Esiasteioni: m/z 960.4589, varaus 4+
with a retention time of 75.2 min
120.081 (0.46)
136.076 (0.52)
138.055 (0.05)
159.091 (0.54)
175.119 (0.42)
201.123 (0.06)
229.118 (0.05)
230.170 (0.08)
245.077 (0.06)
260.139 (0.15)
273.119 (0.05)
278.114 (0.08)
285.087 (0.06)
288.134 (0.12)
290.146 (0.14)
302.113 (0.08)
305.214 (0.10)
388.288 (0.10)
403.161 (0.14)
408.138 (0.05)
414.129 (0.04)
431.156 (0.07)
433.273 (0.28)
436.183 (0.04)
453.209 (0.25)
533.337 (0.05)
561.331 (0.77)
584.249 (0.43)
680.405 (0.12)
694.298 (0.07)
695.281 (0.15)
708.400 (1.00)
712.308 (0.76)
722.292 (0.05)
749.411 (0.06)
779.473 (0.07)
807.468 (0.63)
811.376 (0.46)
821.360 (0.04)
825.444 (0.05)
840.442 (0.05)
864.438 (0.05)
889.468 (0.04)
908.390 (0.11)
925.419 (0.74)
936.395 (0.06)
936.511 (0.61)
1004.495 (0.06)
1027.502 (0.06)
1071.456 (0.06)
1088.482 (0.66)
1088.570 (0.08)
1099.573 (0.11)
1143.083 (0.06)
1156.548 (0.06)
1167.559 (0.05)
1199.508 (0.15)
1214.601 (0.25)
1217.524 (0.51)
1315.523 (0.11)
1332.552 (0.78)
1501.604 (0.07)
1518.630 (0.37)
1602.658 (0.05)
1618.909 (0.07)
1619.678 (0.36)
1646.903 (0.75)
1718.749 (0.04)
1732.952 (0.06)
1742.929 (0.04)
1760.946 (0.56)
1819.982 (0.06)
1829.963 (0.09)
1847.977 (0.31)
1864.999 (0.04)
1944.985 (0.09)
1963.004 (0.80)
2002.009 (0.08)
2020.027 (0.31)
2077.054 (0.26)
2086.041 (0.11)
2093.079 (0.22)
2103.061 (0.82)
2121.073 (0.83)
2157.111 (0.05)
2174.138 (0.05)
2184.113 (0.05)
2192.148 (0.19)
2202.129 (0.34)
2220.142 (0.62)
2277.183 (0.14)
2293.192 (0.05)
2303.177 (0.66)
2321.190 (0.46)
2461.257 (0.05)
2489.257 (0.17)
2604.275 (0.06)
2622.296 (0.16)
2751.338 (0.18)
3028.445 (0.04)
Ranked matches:
#1 (+304.21)-QQFVEYDK(+304.21)NSDGTVTWDEYNVQMYDR	0.99
Modified residues: a TMTpro tag on the N-terminus and a TMTpro tag on K8
Molecular formula: C157[13C]14H250N38[15N]4O56S
Mass error: -0.3 ppm
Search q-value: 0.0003
Protein: Reticulocalbin-2 (Rcn2, Q62703)
Protein positions: 107-132
Measured neutral mass: 3837.806 Da
Order not fixed by the main ion series: none
Assignments:
y1 175.12
y2 290.15
y3 453.21
y4 584.25
y5 712.31
y6 811.38
y7 925.42
y8 1088.48
y9 1217.52
y10 1332.55
y11 1518.63
y12 1619.68
y13 1718.75
b1 433.27
b2 561.33
b3 708.40
b4 807.47
b5 936.51
b6 1099.57
b7 1214.60
b8 1646.90
b9 1760.95
b10 1847.98
b11 1963.00
b12 2020.03
b13 2121.07
b14 2220.14
b15 2321.19
b17 2622.30
b18 2751.34
b20 3028.45
y2-NH3 273.12
y3-NH3 436.18
y5-H2O 694.30
y5-NH3 695.28
y7-NH3 908.39
y8-NH3 1071.46
y9-H2O 1199.51
y10-NH3 1315.52
y11-NH3 1501.60
y12-NH3 1602.66
b9-H2O 1742.93
b10-H2O 1829.96
b11-H2O 1944.99
b12-H2O 2002.01
b13-H2O 2103.06
b14-H2O 2202.13
b15-H2O 2303.18
b16-H2O 2489.26
b17-H2O 2604.28
a2 533.34
a3 680.41
a4 779.47
a8 1618.91
a9 1732.95
a10 1819.98
a13 2093.08
a14 2192.15
a15 2293.19
int. TV 201.12
int. VE 229.12
int. DE 245.08
int. TW-CO 260.14
int. YN 278.11
int. TW 288.13
int. WD 302.11
int. TWD 403.16
int. EYD 408.14
int. WDE 431.16
int. DK(+304.21)NS 749.41
int. YDK(+304.21)N 825.44
int. EYDK(+304.21) 840.44
Imm-F 120.08
Imm-Y 136.08
Imm-W 159.09
tag ion 305.21

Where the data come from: The sample is from Rattus norvegicus. Experimental condition: material: hippocampus; time: young adult (8 weeks old at start); tmt mix: ethanol gavage and water gavage rats; fraction: 18. The peptides come from proteins digested with trypsin. Recorded on Q Exactive HF.